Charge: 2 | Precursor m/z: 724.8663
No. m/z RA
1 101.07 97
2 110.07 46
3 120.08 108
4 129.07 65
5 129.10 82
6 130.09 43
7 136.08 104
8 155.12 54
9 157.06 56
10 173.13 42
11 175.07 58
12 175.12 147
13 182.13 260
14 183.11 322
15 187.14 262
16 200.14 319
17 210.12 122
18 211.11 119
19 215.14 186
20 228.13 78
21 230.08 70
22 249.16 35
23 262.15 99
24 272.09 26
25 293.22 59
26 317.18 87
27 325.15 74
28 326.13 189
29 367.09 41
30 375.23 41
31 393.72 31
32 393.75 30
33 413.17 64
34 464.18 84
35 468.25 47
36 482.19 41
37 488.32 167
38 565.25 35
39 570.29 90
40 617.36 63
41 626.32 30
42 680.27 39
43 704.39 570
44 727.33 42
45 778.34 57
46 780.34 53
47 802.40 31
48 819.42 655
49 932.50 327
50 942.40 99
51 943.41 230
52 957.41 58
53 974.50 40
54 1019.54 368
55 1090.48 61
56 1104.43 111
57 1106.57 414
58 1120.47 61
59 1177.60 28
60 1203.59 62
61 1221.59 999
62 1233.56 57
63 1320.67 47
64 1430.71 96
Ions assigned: 175.12 is y1 | 262.15 is y2 | 375.23 is y3 | 488.32 is y4 | 617.36 is y5 | 704.39 is y6 | 819.42 is y7 | 932.50 is y8 | 1019.54 is y9 | 1106.57 is y10 | 1221.59 is y11 | 1320.67 is y12 | 228.13 is b2 | 802.40 is y7-NH3 | 1203.59 is y11-H2O | 210.12 is b2-H2O | 211.11 is b2-NH3 | 325.15 is b3-H2O | 326.13 is b3-NH3 | 413.17 is b4-NH3 | 727.33 is b7-H2O | 943.41 is b9-H2O | 101.07 is a1 | 200.14 is a2 | 157.06 is SS-H2O internal | 175.07 is SS internal
Candidate: QVDSSLDSELLSR
Reliability: very strong, 99%
Competing matches: none found
PTMs: none | Molecular formula: C59H101N17O25 | Monoisotopic mass: 1447.7155 Da | Precursor mass error: +1.8 ppm | Bonds covered: 12 of 12 | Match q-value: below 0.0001 | Species: Schistosoma mansoni | Observed mass: 1447.718 Da
Looks chimeric with: TLLYTDDSAFSSK (2+, m/z 724.35): 215.14 is b2 | 468.25 is y4 | 626.32 is y6 | 957.41 is y9 | 1120.47 is y10 | 1233.56 is y11

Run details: The sample was prepared from Schistosoma mansoni. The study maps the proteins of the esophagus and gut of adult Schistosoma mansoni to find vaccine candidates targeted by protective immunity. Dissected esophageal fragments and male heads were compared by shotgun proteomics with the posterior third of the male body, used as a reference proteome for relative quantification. Experimental condition: material: esophageal fragment; time: adult, 45 days after mouse infection. Proteolysis: trypsin.